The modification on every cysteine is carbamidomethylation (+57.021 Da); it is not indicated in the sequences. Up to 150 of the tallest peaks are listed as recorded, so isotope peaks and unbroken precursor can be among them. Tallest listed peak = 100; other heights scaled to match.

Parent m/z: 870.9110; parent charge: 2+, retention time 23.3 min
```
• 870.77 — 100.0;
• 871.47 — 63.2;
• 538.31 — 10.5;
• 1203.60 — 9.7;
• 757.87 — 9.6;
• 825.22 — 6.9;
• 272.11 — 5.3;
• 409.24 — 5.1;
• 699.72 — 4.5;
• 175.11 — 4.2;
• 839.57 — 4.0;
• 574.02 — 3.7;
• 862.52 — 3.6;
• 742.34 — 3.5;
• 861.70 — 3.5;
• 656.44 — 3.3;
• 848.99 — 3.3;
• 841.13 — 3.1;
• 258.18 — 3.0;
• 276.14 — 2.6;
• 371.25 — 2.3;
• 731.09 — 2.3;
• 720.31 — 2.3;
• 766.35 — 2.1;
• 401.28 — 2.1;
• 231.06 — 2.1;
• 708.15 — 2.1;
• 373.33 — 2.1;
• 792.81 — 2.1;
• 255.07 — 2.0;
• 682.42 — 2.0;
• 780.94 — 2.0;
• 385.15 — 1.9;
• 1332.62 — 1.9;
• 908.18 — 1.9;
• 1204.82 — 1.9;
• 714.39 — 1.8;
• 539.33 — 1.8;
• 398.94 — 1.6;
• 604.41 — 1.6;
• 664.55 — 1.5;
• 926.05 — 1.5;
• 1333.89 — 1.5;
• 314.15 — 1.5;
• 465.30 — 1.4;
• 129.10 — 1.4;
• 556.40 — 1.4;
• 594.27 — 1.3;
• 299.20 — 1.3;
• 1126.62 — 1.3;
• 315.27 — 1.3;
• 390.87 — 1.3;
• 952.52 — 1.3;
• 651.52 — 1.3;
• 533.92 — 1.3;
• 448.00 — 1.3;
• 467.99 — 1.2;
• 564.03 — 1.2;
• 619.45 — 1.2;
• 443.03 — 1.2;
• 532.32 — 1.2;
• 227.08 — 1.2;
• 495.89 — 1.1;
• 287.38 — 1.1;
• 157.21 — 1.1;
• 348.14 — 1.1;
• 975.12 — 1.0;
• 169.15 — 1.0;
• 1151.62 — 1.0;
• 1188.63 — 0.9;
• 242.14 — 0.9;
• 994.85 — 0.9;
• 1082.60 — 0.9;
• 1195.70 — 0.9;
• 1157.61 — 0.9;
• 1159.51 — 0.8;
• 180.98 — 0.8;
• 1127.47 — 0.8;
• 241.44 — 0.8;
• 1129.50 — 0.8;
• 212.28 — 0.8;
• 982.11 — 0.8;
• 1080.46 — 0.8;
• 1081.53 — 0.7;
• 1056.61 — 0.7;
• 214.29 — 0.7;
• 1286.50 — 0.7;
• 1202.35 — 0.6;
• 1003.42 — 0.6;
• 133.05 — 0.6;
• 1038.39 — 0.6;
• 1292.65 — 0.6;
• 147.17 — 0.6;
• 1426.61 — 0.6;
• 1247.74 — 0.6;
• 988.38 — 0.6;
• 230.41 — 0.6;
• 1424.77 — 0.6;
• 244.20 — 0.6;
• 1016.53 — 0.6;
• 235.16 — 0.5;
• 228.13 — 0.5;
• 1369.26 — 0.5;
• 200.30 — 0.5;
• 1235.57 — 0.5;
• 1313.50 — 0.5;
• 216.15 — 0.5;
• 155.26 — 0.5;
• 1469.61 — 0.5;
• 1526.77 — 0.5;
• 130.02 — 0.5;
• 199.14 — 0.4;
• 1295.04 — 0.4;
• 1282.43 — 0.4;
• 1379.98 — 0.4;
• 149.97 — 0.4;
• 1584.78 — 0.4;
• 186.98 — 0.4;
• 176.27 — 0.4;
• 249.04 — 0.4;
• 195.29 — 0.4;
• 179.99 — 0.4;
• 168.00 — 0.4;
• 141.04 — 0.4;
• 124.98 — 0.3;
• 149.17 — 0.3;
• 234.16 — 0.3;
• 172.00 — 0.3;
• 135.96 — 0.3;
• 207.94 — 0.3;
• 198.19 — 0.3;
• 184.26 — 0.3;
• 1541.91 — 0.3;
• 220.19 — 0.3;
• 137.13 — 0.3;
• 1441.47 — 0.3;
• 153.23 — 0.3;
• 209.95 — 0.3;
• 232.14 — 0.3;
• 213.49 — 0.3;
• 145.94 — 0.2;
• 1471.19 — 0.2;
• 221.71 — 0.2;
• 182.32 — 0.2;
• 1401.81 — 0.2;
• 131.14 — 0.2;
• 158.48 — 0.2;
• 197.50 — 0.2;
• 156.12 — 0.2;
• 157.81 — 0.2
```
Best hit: TRDGEETISVDEHPR
Est. probability: 0.99
Modifications: none
Precursor error: -0.0 ppm
Intensity explained: 17%
Bond coverage: 9 of 14
Measured neutral mass: 1739.807 Da
Stretches of unproven order: T1-R2, E5-T7, S9-D11
Identified fragments: y1+ at 175.11, y2+ at 272.11, y3+ at 409.24, y4+ at 538.31, y7+ at 839.57, y8+ at 952.52, y11++ at 656.44, y13++ at 742.34, b2+ at 258.18, b3+ at 373.33, b11+ at 1203.60, b12+ at 1332.62, b13+ at 1469.61, y1-H2O+ at 157.21, parent-H2O++ at 861.70, y4+ 13C at 539.33

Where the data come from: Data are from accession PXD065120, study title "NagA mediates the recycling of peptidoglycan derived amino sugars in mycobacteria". The sample was obtained from Mycolicibacterium smegmatis. Conditions of this sample: material: whole cells; medium: Middlebrook 7H9; time: mid-exponential phase (OD600 0.8); genotype: wild type. The proteins were cleaved with trypsin. The peptides were measured on Orbitrap Fusion. MS2 resolution: low (0.5 m/z tolerance).